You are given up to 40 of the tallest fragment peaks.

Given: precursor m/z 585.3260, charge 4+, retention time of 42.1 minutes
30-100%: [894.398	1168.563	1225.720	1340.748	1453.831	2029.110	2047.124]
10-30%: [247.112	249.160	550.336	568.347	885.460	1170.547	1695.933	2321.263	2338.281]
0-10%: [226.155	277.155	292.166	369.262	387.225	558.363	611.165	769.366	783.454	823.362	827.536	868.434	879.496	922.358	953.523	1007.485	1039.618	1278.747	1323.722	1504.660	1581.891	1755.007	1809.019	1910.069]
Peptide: YKHTLNQIDSVKVWPRRPT (prob. 99%)
PTMs: none | Backbone bonds with an ion: 9 of 18 | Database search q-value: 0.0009 | Species: Bos taurus | Neutral mass: 2337.275 Da | Order taken from the database: Y1-K2, S10-V11, K12-T19
Peak annotations: y8 = 1039.618 | y10 +SV = 1225.720 | y11 +D = 1340.748 | y12 +I = 1453.831 | y13 +Q = 1581.891 | y14 +N = 1695.933 | y15 +L = 1809.019 | y16 +T = 1910.069 | y17 +H = 2047.124 | b2 +YK = 292.166 | b7 = 885.460 | y11-NH3 = 1323.722 | y17-H2O = 2029.110 | b7-NH3 = 868.434 | precursor = 2338.281

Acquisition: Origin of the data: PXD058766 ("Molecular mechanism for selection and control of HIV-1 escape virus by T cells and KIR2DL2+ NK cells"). The study's record names Homo sapiens and Human immunodeficiency virus 1. Sample conditions: strain: CD4.221-C*12:02; material: B lymphoblastoid cells; treatment: HIV-1 NL4-3 PolV472A infection; genotype: virus Pol V472A mutant; time: 3 days post infection; extract: HLA class I peptides (W6/32 immunoprecipitation); fraction: even fraction pool. The peptides were measured without protease digestion. Spectrometer: Q Exactive HF.